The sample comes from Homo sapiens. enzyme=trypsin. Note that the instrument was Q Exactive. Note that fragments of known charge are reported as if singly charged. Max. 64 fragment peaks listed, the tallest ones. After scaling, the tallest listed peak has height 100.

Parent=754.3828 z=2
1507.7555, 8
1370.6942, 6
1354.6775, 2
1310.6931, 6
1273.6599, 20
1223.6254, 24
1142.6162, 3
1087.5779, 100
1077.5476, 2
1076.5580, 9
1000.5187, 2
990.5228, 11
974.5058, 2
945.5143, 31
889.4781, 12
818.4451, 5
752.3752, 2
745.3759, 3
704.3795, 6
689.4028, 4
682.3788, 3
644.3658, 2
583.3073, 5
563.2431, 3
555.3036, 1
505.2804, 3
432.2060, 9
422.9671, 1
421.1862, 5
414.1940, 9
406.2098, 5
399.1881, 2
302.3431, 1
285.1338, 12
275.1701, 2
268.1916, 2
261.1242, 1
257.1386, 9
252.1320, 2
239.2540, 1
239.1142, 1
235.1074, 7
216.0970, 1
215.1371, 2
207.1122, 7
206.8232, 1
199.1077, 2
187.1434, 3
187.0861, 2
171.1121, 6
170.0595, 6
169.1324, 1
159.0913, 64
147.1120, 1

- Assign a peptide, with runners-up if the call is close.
  YAWPTAEIAVMGAK (99%)

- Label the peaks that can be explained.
  y1 at 147.1120; y3 at 275.1701; y4 at 406.2098; y5 at 505.2804; y7 at 689.4028; y8 at 818.4451; y9 at 889.4781; y10 at 990.5228; y11 at 1087.5779; y12 at 1273.6599; b2 at 235.1074; b3 at 421.1862; a2 at 207.1122; parent-18^2 at 745.3759; parent at 1507.7555; internal AV at 171.1121; internal PT at 199.1077; internal PTAE at 399.1881; internal PTAEIA at 583.3073; imm(W) at 159.0913

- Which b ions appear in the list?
  b2 and b3.